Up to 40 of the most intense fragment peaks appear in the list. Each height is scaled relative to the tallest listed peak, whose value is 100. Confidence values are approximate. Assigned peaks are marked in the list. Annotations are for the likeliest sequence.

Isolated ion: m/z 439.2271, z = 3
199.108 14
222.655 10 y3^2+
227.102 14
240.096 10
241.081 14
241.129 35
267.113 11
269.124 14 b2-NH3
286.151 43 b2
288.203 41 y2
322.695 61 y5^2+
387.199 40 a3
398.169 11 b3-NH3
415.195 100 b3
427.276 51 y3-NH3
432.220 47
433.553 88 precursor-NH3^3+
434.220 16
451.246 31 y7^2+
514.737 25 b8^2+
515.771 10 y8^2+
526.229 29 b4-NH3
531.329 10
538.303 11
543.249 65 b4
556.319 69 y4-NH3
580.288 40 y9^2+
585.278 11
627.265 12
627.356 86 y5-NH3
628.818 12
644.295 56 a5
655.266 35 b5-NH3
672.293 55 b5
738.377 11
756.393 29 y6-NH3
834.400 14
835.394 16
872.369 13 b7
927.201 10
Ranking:
* REEQEAERLR | 99%
Mods: none
Formula: C52H90N20O20
Theoretical neutral mass: 1314.6640 Da
Precursor mass error: -3.5 ppm
Matched intensity: 79%
Cleavages seen: 7 of 9
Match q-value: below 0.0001
Species: Leishmania mexicana
Measured neutral mass: 1314.659 Da
Residues the ladder does not order: A6-E7, L9-R10

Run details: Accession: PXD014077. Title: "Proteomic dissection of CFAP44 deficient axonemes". The sample derives from Leishmania mexicana MHOM/GT/2001/U1103. The study asks how loss of the axonemal protein CFAP44 changes the protein composition of the Leishmania mexicana flagellar axoneme. Flagellar skeletons were purified from CFAP44 knockout promastigotes and the parental Cas9 T7 line and compared by label-free quantitative proteomics. Experimental condition: strain: MHOM/GT/2001/U1103 Cas9 T7; material: flagellar skeletons (axonemes) of promastigotes; genotype: parental (Cas9 T7); extract: detergent- and salt-insoluble flagellar skeleton fraction. The proteins had been digested by trypsin. Tandem mass spectra were obtained on Q Exactive by means of HCD fragmentation.